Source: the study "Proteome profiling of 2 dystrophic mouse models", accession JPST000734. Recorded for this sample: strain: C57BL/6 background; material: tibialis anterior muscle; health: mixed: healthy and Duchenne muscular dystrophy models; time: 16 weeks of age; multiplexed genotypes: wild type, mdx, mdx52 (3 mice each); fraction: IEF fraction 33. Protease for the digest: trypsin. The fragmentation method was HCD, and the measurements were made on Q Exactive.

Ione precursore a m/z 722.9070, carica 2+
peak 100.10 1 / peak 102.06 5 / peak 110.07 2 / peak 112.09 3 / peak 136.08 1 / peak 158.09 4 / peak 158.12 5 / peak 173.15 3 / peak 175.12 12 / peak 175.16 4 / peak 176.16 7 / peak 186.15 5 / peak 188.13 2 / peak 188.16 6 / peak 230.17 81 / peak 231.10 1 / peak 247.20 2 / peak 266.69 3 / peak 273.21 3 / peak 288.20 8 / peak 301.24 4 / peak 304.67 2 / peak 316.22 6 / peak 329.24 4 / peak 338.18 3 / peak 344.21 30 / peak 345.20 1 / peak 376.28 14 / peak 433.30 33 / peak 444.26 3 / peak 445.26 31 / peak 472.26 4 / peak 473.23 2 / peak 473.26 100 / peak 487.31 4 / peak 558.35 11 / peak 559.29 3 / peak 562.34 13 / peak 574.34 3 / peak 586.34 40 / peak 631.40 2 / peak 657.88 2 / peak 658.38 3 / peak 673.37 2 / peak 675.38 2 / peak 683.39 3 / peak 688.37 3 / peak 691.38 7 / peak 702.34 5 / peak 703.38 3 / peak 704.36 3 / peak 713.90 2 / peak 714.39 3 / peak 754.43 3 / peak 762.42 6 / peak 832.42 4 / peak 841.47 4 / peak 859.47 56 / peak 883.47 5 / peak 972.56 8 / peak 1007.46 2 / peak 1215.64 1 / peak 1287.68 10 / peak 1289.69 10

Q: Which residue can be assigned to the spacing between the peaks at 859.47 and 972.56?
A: The step is 113.09; leucine or isoleucine (L/I) has residue mass 113.08 and matches it.

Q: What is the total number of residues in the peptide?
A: It contains 9 residues.

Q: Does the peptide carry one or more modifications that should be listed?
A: Yes, specifically a TMT 6/10/11-plex tag on the N-terminus and a TMT 6/10/11-plex tag on K9.

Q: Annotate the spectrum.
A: y1+ at 376.28, y2+ at 433.30, y3+ at 562.34, y4+ at 691.38, y5+ at 762.42, y6+ at 859.47, y7+ at 972.56, b1+ at 344.21, b2+ at 473.26, b3+ at 586.34, b4+ at 683.39, b5+ at 754.43, b6+ at 883.47, y4-H2O+ at 673.37, y6-H2O+ at 841.47, a1+ at 316.22, a2+ at 445.26, a3+ at 558.35, parent-H2O++ at 713.90, parent-NH3++ at 714.39, imm(E) at 102.06, cleaved tag at 230.17

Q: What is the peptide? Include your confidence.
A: [+229.1629]-NELPAEEGK[+229.1629], confident, 99%